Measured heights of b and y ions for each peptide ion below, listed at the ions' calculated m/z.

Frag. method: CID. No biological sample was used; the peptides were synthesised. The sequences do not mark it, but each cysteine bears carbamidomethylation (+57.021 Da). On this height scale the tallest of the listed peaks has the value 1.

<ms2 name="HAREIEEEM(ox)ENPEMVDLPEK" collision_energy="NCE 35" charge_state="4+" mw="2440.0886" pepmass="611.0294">
<mz>183.106 187.108 203.115 209.103 243.650 246.129 276.155 289.144 301.163 304.169 332.158 350.697 365.204 368.690 373.208 381.170 416.218 424.184 433.212 462.198 486.292 497.733 529.265 571.251 586.287 601.319 607.331 635.772 652.609 690.303 692.794 700.388 722.654 724.326 736.374 741.320 765.668 768.684 805.841 831.428 865.416 871.361 917.890 920.896 960.471 974.432 994.459 1038.953 1057.523 1083.478 1171.566 1300.609</mz>
<I>0.001 0.002 0.005 0.003 0.004 0.003 0.005 0.001 0.002 0.002 0.004 0.016 0.004 0.004 0.064 0.020 0.080 0.046 0.012 0.236 0.056 0.025 0.492 0.118 0.026 0.177 0.001 0.062 0.003 0.036 1.000 0.184 0.010 0.005 0.006 0.006 0.006 0.004 0.416 0.346 0.004 0.153 0.002 0.002 0.024 0.008 0.002 0.001 0.065 0.001 0.001 0.001</I>
<assignment>"b3++" "y3++" "b5+++" "b2" "y4++" "b6+++" "y2" "b7+++" "y5++" "b5++" "b8+++" "y6++" "b3" "b6++" "y3" "b9+++" "y7++" "b10+++" "b7++" "b11+++" "y4" "b8++" "y9++" "b9++" "y10++" "y5" "b5" "b10++" "b16+++" "b17+++" "b11++" "y6" "b18+++" "y12++" "b6" "b12++" "b19+++" "y19+++" "b13++" "y7" "b7" "b14++" "y15++" "b15++" "y8" "y16++" "b8" "y17++" "y9" "b18++" "y10" "y11"</assignment>
</ms2>

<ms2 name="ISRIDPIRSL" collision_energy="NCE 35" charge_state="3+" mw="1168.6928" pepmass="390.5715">
<mz>132.102 179.116 188.121 201.123 219.134 235.658 293.171 293.190 341.698 350.703 357.224 375.235 398.240 407.245 470.309 476.290 485.296 488.319 528.812 585.336 585.372 682.388 700.399 795.472 813.483 951.573</mz>
<I>0.026 0.002 0.001 0.021 0.003 0.002 0.902 0.902 0.034 0.023 0.015 0.168 0.008 0.002 0.017 0.012 0.126 0.042 1.000 0.485 0.485 0.016 0.004 0.001 0.001 0.001</I>
<assignment>"y1" "b3++" "y3++" "b2" "y2" "b4++" "b5++" "y5++" "b6++" "y6++" "b3" "y3" "b7++" "y7++" "b4" "b8++" "y8++" "y4" "y9++" "b5" "y5" "b6" "y6" "b7" "y7" "b8"</assignment>
</ms2>

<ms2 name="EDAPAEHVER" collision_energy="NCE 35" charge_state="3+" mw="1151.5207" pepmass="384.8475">
<mz>175.119 202.119 245.077 270.648 316.114 335.169 370.688 403.230 413.167 419.214 425.190 454.733 484.204 489.712 512.246 540.289 613.246 669.331 740.369 849.374</mz>
<I>0.003 0.001 0.004 0.090 0.002 0.073 0.413 0.005 0.001 1.000 0.002 0.117 0.001 0.002 0.006 0.002 0.001 0.001 0.001 0.001</I>
<assignment>"y1" "y3++" "b2" "y4++" "b3" "y5++" "y6++" "y3" "b4" "y7++" "b8++" "y8++" "b5" "b9++" "y9++" "y4" "b6" "y5" "y6" "b8"</assignment>
</ms2>